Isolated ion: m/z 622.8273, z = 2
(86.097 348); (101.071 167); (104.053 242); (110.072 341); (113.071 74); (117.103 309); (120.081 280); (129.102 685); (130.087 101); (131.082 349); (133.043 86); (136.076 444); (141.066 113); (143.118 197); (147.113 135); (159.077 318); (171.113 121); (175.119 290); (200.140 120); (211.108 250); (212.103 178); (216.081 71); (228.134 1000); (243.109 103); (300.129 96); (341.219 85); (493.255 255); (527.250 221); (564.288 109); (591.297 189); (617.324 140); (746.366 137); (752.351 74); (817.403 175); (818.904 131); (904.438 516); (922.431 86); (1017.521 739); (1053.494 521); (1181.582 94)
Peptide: VQLSAEEEAIR
ID confidence: 0.99
Competing matches: none
Modified residues: none | Chemical formula: C52H89N15O20 | Error: -0.6 ppm | Explained intensity: 41% | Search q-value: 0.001 | Species: Ectocarpus siliculosus | Order not fixed by the main ion series: V1-Q2, E7-I10
Fragment annotation:
(86.097 348) [immonium L/I]; (101.071 167) [immonium Q]; (104.053 242) [none]; (110.072 341) [none]; (113.071 74) [none]; (117.103 309) [none]; (120.081 280) [none]; (129.102 685) [none]; (130.087 101) [none]; (131.082 349) [none]; (133.043 86) [none]; (136.076 444) [none]; (141.066 113) [none]; (143.118 197) [none]; (147.113 135) [none]; (159.077 318) [none]; (171.113 121) [none]; (175.119 290) [y1]; (200.140 120) [a2]; (211.108 250) [b2-17]; (212.103 178) [none]; (216.081 71) [none]; (228.134 1000) [b2]; (243.109 103) [none]; (300.129 96) [none]; (341.219 85) [b3]; (493.255 255) [none]; (527.250 221) [none]; (564.288 109) [y10-18^2]; (591.297 189) [none]; (617.324 140) [y5]; (746.366 137) [y6]; (752.351 74) [none]; (817.403 175) [y7]; (818.904 131) [none]; (904.438 516) [y8]; (922.431 86) [none]; (1017.521 739) [y9]; (1053.494 521) [none]; (1181.582 94) [none]
Likely also present: ASAGGNQVKPGFQMGGGFR/3 at m/z 622.64, with b2 159.077, y5 493.255, y7 752.351, y10 1053.494, y11 1181.582

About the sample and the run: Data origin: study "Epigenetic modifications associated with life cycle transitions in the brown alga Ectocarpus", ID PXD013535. The sample is from Ectocarpus siliculosus. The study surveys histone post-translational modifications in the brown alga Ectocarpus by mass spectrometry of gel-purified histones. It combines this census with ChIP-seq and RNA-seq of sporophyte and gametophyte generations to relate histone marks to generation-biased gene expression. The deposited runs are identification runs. Sample details: strain: Ec32; material: histones from isolated nuclei; extract: acid-extracted histones, SDS-PAGE gel band, protease digest. The digestion used trypsin. The instrument in this experiment was Q Exactive HF-X; ions were fragmented by HCD.